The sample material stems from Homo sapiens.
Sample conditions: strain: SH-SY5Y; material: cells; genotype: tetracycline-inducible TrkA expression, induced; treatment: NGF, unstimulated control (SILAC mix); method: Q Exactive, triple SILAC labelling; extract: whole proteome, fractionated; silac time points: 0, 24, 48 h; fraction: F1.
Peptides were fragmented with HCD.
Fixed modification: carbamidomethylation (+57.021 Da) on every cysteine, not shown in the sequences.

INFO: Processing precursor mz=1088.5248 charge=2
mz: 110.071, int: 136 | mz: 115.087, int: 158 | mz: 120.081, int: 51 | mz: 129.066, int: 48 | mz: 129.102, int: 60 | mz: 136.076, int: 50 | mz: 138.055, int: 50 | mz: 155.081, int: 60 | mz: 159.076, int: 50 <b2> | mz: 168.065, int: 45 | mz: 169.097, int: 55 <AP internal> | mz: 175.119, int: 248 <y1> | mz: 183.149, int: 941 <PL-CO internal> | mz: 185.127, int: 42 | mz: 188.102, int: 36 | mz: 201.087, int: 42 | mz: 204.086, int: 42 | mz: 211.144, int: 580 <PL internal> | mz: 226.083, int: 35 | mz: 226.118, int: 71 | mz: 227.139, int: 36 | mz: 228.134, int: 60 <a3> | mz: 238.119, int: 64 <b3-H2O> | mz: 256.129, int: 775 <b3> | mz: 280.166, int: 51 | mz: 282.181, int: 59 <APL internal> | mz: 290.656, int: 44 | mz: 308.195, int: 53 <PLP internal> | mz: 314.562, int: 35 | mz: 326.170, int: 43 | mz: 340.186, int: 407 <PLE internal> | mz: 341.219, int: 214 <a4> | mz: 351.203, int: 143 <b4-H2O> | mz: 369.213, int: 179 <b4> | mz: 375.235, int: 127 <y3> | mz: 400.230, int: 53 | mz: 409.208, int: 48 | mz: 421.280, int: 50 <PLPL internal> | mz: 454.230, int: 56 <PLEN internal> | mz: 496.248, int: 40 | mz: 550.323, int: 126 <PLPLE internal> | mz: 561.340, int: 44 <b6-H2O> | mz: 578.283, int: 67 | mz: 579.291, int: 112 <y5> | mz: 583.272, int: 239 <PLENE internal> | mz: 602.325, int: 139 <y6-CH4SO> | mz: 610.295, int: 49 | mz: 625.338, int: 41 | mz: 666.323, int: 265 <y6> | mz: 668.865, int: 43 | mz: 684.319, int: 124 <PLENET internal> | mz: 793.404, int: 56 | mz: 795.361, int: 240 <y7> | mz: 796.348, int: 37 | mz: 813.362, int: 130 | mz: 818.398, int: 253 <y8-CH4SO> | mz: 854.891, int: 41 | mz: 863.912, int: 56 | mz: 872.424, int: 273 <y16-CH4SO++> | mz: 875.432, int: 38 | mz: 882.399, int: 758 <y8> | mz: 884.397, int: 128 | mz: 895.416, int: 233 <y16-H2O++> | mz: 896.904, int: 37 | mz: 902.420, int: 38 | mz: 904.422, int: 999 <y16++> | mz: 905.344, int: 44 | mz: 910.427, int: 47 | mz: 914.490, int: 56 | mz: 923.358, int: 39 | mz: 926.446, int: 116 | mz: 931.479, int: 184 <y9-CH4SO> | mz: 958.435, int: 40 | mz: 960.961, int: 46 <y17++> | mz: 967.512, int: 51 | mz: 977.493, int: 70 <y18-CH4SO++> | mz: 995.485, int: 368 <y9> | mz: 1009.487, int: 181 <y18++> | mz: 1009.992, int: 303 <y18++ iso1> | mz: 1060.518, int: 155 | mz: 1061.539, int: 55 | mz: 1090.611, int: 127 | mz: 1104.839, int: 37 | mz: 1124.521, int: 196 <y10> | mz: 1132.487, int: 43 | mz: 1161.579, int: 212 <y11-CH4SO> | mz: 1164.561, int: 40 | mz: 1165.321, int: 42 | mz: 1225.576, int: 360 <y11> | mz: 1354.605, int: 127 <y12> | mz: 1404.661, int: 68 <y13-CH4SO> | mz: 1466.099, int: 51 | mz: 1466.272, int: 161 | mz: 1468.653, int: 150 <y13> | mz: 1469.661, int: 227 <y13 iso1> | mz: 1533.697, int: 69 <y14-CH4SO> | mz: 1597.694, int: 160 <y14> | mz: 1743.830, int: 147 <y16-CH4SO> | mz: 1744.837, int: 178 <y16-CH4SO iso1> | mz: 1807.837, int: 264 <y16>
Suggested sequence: SAPLPLENETEISESGM(ox)TVR
Certainty: 0.99
Theoretical neutral mass: 2175.0365 Da
Explained intensity: 78%
Protein: Centrosomal protein of 170 kDa (CEP170, Q5SW79)
Protein positions: 607-626
Observed mass: 2175.035 Da
Order taken from the database: S1-A2, P5-L6, G16-M17, T18-V19